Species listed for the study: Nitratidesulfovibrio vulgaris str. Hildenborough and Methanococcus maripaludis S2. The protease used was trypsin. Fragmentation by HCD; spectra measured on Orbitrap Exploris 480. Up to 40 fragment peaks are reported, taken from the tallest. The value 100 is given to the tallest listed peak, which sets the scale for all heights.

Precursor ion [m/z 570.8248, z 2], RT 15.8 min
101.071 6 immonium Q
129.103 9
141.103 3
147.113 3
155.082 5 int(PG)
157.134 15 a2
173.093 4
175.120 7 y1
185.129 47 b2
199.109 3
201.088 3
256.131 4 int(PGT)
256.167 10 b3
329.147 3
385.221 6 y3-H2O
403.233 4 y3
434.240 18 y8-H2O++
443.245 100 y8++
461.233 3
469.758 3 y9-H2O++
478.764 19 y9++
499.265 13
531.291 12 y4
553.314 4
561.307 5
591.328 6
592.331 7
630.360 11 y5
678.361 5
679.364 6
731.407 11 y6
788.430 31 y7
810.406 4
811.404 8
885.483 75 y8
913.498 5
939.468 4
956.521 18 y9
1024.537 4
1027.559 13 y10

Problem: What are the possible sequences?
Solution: IAAPGTVQVER
Probability correct: 0.99

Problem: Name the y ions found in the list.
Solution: y1, y3, y4, y5, y6, y7, y8, y9 and y10.

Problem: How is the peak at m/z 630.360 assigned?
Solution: At m/z 630.360 the ion is y5, which denotes the last 5 residues (VQVER), charge 1+.